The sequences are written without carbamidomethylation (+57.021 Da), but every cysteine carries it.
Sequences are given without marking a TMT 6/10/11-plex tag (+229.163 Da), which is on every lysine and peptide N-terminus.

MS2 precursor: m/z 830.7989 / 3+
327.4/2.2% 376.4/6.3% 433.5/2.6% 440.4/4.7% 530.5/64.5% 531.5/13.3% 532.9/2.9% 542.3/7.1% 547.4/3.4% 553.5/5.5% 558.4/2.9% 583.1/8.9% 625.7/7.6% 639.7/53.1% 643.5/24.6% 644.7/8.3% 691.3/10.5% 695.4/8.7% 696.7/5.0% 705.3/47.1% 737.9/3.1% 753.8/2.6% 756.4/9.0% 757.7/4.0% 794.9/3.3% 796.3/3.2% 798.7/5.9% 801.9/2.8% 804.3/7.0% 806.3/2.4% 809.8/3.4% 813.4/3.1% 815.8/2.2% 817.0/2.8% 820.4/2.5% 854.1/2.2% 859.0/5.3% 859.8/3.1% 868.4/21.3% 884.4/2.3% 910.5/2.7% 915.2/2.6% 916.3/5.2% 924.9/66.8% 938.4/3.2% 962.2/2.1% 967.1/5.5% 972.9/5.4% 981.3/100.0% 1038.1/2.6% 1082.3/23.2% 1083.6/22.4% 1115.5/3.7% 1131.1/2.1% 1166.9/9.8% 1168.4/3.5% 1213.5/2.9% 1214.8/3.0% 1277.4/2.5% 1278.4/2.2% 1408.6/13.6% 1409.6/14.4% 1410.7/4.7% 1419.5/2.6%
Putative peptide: SQIHEPENLMPTQIIPGK - confident
PTMs: only the fixed ones
Elemental formula: C105[13C]8H186N26[15N]2O32S
Protein match: Lysine-specific demethylase 3A (KDM3A, Q9Y4C1)
Position in protein: 712-729
Order not fixed by the main ion series: S1-I3, E5-N8, P11-Q13
Assignments:
m/z 376.4: y1
m/z 433.5: y2
m/z 530.5: y3
m/z 531.5: y3 iso1
m/z 558.4: b3
m/z 583.1: b8 2+
m/z 639.7: b9 2+
m/z 643.5: y4
m/z 695.4: b4
m/z 705.3: b10 2+
m/z 756.4: y5
m/z 868.4: b13 2+
m/z 924.9: b14 2+
m/z 967.1: y15 2+
m/z 981.3: b15 2+
m/z 1408.6: b10
m/z 1409.6: b10 iso1

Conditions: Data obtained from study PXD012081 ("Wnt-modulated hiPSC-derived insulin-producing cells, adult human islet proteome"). The sample under study is from Homo sapiens. Protein cleavage by trypsin. Tandem mass spectra were obtained on Orbitrap Fusion by means of CID fragmentation. Fragment masses are of low resolution, good to about 0.5 m/z.